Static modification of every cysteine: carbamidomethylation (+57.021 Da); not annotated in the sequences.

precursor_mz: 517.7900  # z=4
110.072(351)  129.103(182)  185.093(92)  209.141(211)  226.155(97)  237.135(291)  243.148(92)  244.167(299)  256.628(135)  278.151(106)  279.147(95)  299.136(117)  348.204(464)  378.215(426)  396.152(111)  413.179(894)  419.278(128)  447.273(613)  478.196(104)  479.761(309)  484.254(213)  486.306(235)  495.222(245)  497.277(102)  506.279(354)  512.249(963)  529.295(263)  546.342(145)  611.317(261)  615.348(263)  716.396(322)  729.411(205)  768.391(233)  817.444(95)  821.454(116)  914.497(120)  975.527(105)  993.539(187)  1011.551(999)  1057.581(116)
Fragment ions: immonium H 110.072 | y1-H2O 129.103 | b2 185.093 | int. HV-CO 209.141 | y2-H2O 226.155 | int. HV 237.135 | int. NK 243.148 | y2 244.167 | b3 299.136 | int. PIH 348.204 | b4-NH3 396.152 | b4 413.179 | int. VPIH 447.273 | b9^2 479.761 | a5 484.254 | y4 486.306 | b5-NH3 495.222 | y9-H2O^2 497.277 | y9^2 506.279 | b5 512.249 | b10^2 529.295 | b6 611.317 | y5 615.348 | y6 716.396 | y13^2 729.411 | y7 817.444 | b8 821.454 | y8 914.497 | y9-H2O 993.539 | y9 1011.551 | b10 1057.581
Peptide: PSNNVVPIHVPPTTENKPK
Probability: 90%
Other candidates: none in contention
Modifications: none
Monoisotopic mass: 2067.1113 Da
Precursor mass error: +9.5 ppm
Share of listed intensity explained: 86%
Bonds covered: 14 of 18
Protein: Ras-related protein Rab-11A (RAB11A, P62491)
Protein's organism: Homo sapiens
Residues whose order the peaks leave open: P1-S2, P7-I8, N16-K17, P18-K19

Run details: Origin (species): Homo sapiens. Fragmentation | HCD.